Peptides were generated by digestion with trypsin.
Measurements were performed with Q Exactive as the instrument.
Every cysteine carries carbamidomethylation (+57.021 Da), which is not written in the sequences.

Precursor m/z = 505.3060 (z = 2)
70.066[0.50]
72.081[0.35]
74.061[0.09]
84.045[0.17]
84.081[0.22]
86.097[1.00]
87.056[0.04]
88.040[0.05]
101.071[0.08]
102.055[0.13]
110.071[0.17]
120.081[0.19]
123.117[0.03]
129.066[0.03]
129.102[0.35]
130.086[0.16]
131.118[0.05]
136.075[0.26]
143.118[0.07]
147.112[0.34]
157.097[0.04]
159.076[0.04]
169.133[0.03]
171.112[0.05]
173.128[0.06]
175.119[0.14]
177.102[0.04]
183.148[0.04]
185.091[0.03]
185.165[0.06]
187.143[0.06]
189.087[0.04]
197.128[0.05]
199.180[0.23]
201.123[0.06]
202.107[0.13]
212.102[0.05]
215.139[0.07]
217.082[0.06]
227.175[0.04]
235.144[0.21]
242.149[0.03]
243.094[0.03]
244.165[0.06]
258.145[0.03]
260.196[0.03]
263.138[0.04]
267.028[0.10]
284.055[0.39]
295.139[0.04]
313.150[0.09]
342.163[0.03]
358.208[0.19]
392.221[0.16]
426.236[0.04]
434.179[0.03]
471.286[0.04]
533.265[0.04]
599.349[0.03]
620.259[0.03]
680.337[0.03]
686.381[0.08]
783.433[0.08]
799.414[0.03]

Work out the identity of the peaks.
y1 +K = 147.11, y3 +PN = 358.21, y4 +I = 471.29, y5 +Q = 599.35, y6 +S = 686.38, y7 +P = 783.43, y7²⁺ = 392.22, b2 +LL = 227.18, y1-H2O = 129.10, y1-NH3 = 130.09, a2 = 199.18, internal PSQ-H2O = 295.14, internal PSQ = 313.15, internal LPSQ = 426.24, P immonium = 70.07, Q-NH3 immonium = 84.05, K-NH3 immonium = 84.08, L/I immonium = 86.10, N immonium = 87.06, Q immonium = 101.07

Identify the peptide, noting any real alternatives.
LLPSQIPNK, 0.99

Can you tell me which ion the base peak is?
You are looking at L/I immonium at m/z 86.097, which corresponds to the immonium ion of leucine or isoleucine.

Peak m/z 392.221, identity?
m/z: 392.221 | Ion: y7²⁺ | Description: the last 7 residues (PSQIPNK), charge 2+

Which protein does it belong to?
Si:dkey-46g23.1 (tnrc6bb.1, A0A286YB96), residues 579 to 587.

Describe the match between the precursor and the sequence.
The computed m/z is 505.3057; the error is therefore +0.7 ppm.